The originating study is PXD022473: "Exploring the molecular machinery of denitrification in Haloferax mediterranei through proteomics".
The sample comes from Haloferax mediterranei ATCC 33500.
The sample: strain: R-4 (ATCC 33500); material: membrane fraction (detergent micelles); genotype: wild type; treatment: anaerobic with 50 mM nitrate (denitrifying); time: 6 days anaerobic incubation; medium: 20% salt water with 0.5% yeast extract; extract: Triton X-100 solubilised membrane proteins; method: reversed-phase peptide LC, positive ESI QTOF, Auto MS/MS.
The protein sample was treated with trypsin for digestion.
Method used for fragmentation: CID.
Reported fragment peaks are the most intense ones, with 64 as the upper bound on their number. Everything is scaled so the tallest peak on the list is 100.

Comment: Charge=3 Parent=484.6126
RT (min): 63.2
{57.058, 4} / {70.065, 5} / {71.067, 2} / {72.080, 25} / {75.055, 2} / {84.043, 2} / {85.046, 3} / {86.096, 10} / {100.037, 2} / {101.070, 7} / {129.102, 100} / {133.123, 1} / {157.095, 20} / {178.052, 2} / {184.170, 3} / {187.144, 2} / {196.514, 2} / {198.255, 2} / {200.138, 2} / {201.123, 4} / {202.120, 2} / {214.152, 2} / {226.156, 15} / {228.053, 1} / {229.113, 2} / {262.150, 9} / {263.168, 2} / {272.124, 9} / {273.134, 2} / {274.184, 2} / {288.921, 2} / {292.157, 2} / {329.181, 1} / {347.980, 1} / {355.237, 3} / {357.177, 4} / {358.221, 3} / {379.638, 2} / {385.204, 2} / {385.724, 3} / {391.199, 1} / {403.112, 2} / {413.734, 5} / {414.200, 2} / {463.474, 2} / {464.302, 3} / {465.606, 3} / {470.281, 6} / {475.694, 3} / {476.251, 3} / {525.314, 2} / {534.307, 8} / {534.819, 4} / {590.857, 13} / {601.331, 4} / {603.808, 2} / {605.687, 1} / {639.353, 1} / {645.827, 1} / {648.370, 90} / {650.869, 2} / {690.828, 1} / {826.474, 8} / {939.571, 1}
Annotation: 262.150 y2 +SR, 391.199 y3 +E, 601.331 y5 +PI, 826.474 y7 +PK, 939.571 y8 +L, 470.281 y8^2+, 534.307 y9^2+ +Q, 590.857 y10^2+ +L, 648.370 y11^2+ +D, 465.606 y12^3+ +V, 157.095 b2 +GV, 272.124 b3 +D, 385.204 b4 +L, 639.353 b12^2+, 525.314 y9-18^2+, 129.102 a2, 226.156 internal PK, 357.177 internal DLQ, 70.065 imm(P), 72.080 imm(V), 84.043 imm(E-18), 86.096 imm(L/I), 101.070 imm(Q)
ID: GVDLQLPKPIESR - confident
Molecular formula: C64H110N18O20
Error: +1.1 ppm
Explained intensity: 79%
Bond coverage: 10 of 12
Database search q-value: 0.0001
Organism: Haloferax mediterranei
Precursor neutral mass: 1450.816 Da